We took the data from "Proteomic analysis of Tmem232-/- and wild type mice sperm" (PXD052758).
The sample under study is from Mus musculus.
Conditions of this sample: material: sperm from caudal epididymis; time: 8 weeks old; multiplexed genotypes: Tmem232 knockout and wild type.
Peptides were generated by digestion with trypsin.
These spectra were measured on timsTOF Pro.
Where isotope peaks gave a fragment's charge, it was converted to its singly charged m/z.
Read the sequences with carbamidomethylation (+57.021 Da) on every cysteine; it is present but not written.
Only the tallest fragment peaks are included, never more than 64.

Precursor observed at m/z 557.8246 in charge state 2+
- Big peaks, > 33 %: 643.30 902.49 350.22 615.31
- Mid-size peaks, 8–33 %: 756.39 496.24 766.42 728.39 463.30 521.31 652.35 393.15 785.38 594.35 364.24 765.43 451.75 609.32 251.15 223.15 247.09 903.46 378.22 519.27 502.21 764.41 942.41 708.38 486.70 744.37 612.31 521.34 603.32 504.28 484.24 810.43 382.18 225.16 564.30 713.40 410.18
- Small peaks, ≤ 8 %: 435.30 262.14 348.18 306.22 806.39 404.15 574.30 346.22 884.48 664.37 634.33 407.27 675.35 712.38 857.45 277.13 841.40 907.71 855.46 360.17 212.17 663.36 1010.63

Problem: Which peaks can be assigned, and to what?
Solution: y3 +FLK at 407.27 | y4 +N at 521.31 | y5 +M at 652.35 | y6 +I at 765.43 | y7 +H at 902.49 | y7++ at 451.75 | b3 +VIH at 350.22 | b4 +I at 463.30 | b5 +M at 594.35 | b6 +N at 708.38 | b7 +F at 855.46 | y4-NH3 at 504.28 | b4-H2O++ at 223.15 | internal IHI at 364.24 | internal HIMN at 496.24

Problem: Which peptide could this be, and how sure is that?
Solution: VIHIMNFLK [0.99]

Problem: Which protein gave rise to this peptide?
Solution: Cystatin E2 (Cstdc2, Q9D264), residues 60 to 68.

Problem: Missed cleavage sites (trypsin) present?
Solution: Count: 0.

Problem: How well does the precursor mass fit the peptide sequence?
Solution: The expected m/z is 557.8257, making the error -2.0 ppm.

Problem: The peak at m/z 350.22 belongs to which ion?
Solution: The peak at m/z 350.22 belongs to b3, i.e. the first 3 residues (VIH), charge 1+.